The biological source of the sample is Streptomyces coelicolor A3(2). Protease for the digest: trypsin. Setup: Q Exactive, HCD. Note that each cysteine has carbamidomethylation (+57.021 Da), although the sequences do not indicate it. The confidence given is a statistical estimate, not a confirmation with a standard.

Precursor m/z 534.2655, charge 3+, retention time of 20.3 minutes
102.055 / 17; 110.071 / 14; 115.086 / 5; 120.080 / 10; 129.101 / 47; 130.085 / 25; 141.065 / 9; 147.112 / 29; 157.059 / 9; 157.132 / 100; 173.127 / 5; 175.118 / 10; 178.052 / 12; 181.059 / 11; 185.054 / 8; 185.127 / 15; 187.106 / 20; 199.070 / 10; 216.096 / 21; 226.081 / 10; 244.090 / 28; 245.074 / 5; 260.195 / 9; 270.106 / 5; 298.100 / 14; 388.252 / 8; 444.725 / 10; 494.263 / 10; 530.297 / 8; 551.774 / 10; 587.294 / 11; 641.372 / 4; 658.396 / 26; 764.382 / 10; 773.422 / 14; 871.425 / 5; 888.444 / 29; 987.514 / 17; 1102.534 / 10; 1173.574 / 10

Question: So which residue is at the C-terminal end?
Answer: Lysine, i.e. K.

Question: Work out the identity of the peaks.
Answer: 102.055 = E immonium, 129.101 = y1-H2O, 130.085 = y1-NH3, 147.112 = y1, 157.132 = a2, 185.127 = b2, 216.096 = internal NE-CO, 226.081 = internal NE-H2O, 244.090 = internal NE, 260.195 = y2, 388.252 = y4, 444.725 = y8++, 494.263 = y9++, 551.774 = y10++, 587.294 = y11++, 641.372 = y6-NH3, 658.396 = y6, 773.422 = y7, 871.425 = y8-NH3, 888.444 = y8, 987.514 = y9, 1102.534 = y10, 1173.574 = y11

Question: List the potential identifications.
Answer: ALNEADVDN(+0.98)NRGALK [near certain, 98%]

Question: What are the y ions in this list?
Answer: y1, y2, y4, y6, y7, y8, y9, y10 and y11.

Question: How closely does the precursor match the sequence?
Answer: The theoretical value, m/z 534.2690, yields a relative error of -6.6 ppm.